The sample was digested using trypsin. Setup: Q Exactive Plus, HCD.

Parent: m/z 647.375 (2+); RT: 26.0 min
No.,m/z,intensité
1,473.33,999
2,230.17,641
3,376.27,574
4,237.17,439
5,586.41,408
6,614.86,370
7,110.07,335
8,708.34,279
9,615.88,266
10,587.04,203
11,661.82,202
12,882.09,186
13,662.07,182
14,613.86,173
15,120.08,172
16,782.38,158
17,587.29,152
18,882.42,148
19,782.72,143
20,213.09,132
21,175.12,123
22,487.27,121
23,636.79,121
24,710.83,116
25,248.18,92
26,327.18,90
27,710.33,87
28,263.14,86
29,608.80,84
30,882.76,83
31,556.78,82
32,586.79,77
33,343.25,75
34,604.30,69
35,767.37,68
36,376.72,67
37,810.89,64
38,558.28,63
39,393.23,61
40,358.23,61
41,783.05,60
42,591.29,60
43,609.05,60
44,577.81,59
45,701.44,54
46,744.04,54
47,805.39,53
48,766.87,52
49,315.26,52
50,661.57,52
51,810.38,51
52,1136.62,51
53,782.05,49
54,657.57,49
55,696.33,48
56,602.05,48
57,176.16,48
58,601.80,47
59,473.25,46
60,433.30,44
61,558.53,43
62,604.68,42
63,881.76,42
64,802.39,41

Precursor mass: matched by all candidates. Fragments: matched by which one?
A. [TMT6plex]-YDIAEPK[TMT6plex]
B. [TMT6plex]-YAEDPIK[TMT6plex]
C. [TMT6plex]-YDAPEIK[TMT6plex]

B, namely [TMT6plex]-YAEDPIK[TMT6plex]. b and y ion matches: 3 for A, 6 for B and 4 for C.

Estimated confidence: 0.98
Assignments: cleaved tag 230.17 | y1 376.27 | b1 393.23 | y3 586.41 | y4 701.44 | b4 708.34 | b5 805.39